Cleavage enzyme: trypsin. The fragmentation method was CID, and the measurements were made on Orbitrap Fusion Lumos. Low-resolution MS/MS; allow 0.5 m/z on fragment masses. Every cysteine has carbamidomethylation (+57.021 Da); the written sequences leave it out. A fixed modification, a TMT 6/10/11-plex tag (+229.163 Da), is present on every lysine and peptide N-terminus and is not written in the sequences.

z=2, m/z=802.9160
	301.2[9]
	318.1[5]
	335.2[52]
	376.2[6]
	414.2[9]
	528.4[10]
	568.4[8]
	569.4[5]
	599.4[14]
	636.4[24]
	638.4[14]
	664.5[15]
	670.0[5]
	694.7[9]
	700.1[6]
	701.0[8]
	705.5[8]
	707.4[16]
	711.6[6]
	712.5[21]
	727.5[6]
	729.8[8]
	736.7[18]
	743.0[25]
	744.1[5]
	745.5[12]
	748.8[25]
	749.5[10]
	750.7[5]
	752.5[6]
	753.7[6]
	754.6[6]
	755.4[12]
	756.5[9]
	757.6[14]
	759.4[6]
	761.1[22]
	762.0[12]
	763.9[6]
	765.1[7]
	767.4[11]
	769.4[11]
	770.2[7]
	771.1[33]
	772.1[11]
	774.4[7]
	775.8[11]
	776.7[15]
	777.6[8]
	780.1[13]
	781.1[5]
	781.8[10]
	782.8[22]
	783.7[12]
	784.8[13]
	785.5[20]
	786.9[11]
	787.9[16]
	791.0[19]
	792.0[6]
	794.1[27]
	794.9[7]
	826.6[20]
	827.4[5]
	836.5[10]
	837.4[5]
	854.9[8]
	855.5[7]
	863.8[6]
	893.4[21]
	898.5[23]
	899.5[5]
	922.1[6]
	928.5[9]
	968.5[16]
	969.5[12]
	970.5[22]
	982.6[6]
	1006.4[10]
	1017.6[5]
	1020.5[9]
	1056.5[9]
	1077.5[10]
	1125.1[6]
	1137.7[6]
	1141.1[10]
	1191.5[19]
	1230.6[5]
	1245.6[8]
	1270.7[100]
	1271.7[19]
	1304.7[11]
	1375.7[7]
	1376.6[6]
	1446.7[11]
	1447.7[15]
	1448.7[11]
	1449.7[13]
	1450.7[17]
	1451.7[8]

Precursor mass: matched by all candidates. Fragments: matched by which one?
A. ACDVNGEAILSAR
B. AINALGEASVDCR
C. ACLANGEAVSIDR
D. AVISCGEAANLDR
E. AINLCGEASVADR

(B)
b and y ions that find a matching peak: 3 for A, 19 for B, 3 for C, 4 for D and 6 for E.

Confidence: 0.99
Peaks accounted for: 1270.7 is b11, 335.2 is y2, 794.1 is precursor-H2O²⁺, 636.4 is y5, 898.5 is b7, 712.5 is b5, 893.4 is y8, 1271.7 is b11 iso1, 1191.5 is y11, 707.4 is y6, 599.4 is b4, 769.4 is b6, 1304.7 is y12, 1006.4 is y9, 836.5 is y7, 1077.5 is y10, 528.4 is b3, 414.2 is b2, 301.2 is b1, 1056.5 is b9, 752.5 is b6-NH3, 1137.7 is b10-H2O, 899.5 is b7 iso1, 837.4 is y7 iso1, 318.1 is y2-NH3